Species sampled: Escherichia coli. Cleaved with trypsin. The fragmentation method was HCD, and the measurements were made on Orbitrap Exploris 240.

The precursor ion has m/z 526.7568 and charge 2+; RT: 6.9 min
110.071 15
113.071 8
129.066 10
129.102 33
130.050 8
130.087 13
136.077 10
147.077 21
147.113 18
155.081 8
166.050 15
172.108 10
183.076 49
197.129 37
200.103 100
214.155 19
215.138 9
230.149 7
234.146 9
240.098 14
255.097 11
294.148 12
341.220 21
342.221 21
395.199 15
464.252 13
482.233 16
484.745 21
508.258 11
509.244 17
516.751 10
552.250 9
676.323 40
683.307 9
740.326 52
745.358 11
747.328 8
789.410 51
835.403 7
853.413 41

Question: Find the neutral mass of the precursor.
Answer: 1051.499 Da; that is (m/z − 1.00728) times 2.

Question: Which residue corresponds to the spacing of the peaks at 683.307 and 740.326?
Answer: Here the gap is 57.019, a match for glycine (G) with its residue mass of 57.021.

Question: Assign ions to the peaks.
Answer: y1 147.113; y2 294.148; y3 395.199; y4 482.233; y6 683.307; y7 740.326; y8 853.413; b2 200.103; y1-H2O 129.102; y1-NH3 130.087; y2-CH4SO 230.149; y8-CH4SO 789.410; y8-H2O 835.403; b2-NH3 183.076; a2 172.108

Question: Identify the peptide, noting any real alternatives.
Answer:
* AQLGSNSTM(ox)K	99%

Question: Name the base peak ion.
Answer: The peak at m/z 200.103 comes from b2, that is, the first 2 residues (AQ), charge 1+.

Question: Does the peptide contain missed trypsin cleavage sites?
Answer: No missed cleavages.

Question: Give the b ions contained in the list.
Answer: b2.